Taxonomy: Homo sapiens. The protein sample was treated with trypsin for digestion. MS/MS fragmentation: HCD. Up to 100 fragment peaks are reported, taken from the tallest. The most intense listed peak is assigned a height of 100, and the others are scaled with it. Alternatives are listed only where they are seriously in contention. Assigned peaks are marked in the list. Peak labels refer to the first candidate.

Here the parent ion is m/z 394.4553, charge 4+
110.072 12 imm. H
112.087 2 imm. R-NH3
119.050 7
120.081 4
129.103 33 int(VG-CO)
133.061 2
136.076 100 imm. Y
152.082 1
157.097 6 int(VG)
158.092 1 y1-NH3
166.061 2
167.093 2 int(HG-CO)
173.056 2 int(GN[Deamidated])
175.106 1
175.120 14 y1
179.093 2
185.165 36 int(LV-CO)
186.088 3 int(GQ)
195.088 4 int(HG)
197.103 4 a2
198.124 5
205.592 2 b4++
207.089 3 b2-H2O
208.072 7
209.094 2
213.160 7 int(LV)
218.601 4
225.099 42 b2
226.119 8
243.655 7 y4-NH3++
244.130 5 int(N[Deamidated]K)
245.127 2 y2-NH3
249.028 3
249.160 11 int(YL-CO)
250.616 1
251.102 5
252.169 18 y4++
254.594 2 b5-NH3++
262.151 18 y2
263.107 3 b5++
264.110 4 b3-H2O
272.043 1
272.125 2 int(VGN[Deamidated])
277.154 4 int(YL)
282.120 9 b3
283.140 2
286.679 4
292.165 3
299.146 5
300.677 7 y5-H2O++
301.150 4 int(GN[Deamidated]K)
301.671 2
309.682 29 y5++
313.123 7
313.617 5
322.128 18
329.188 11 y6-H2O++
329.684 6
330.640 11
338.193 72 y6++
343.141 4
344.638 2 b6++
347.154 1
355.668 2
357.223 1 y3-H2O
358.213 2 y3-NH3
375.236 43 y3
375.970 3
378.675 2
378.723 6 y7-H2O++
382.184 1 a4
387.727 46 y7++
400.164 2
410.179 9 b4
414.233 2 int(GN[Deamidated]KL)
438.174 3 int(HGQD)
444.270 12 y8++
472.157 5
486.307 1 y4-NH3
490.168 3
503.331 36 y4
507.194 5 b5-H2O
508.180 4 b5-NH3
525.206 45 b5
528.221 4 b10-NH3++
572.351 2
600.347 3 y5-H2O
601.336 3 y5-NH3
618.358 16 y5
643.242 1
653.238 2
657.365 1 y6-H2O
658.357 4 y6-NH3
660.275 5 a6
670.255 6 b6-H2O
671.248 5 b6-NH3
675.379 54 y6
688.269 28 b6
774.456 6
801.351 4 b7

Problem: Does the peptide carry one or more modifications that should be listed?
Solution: Yes. Mods: deamidation on N10.

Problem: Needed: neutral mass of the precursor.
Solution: A neutral mass of 1573.792 Da follows from (m/z − 1.00728) × 4.

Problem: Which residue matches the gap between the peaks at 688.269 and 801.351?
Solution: The gap is 113.082, which matches leucine or isoleucine (L/I), residue mass 113.084.

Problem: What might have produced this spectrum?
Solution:
* SHGQDYLVGN[Deamidated]KLSR | 99%